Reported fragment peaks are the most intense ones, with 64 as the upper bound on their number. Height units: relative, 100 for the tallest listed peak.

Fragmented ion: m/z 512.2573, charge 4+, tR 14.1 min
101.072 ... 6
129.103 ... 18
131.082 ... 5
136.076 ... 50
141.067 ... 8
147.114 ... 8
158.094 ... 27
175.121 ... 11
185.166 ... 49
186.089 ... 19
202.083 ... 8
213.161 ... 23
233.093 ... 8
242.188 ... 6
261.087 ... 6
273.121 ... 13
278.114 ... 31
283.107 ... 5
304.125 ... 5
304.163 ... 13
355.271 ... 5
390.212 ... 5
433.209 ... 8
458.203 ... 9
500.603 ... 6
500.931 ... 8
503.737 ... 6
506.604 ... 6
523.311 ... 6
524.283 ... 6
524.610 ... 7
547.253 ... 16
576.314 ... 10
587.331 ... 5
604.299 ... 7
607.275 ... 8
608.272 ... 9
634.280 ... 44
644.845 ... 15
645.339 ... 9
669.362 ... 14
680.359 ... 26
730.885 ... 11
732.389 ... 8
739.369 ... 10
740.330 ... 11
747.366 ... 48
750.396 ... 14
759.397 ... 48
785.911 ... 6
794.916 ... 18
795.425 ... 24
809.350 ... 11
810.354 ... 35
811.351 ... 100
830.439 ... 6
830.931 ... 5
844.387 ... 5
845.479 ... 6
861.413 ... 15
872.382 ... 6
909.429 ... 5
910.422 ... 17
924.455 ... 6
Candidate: NASNAAGTADEAKIKAEEGAK
P(correct): 0.90
PTMs: none
Chemical formula: C83H140N26O34
Error: -1.2 ppm
Share of listed intensity explained: 29%
Neutral mass: 2045.000 Da
Matched peaks: 129.103 is y1-18; 147.114 is y1; 158.094 is a2; 186.089 is b2; 273.121 is b3; 458.203 is b5; 506.604 is y15(3+); 587.331 is y11(2+); 604.299 is y6; 644.845 is y12(2+); 680.359 is y13(2+); 730.885 is y14(2+); 732.389 is y7; 740.330 is b9-18; 750.396 is y15-18(2+); 759.397 is y15(2+); 785.911 is y16-18(2+); 794.916 is y16(2+); 830.439 is y17(2+); 845.479 is y8

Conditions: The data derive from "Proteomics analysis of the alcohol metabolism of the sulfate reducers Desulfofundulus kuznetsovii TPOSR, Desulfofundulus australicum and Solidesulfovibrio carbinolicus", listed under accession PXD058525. Experimental condition: material: cells; genotype: wild type; treatment: electron donor: methanol; dose: 20 mM; medium: sulfate basal medium with cobalt and vitamin B12; time: mid-exponential phase. Digest: trypsin. MS/MS on Orbitrap Exploris 480, fragmentation by HCD.